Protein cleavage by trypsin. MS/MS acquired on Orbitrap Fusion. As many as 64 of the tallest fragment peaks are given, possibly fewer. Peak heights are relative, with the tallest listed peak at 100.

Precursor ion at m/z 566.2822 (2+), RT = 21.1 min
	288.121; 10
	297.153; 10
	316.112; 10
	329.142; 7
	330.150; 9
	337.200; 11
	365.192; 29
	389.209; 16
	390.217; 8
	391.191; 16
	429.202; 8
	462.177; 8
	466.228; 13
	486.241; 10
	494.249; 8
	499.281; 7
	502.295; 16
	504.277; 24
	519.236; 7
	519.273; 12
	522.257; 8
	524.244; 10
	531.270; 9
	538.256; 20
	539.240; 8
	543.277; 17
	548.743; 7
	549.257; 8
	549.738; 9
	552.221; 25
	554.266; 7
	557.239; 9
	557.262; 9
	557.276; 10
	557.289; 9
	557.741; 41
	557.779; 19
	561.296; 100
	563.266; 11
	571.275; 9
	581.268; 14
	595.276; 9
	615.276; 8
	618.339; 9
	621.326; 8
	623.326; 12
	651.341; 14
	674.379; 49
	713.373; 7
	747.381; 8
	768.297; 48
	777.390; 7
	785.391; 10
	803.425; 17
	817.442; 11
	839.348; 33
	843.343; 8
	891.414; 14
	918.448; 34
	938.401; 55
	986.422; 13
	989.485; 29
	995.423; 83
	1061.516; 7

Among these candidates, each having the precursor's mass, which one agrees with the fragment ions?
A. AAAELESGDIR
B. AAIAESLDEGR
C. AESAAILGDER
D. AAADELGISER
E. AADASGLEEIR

Option D, AAADELGISER. b and y ions with a match: 2 for A, 2 for B, 3 for C, 9 for D and 3 for E.

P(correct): 99%
Assigned peaks:
316.112: internal-ADE
329.142: b4
391.191: y3
486.241: y9-H2O²⁺
504.277: y4
522.257: y10-NH3²⁺
543.277: a6
557.276: precursor-H2O²⁺
561.296: y5
571.275: b6
674.379: y6
803.425: y7
918.448: y8
989.485: y9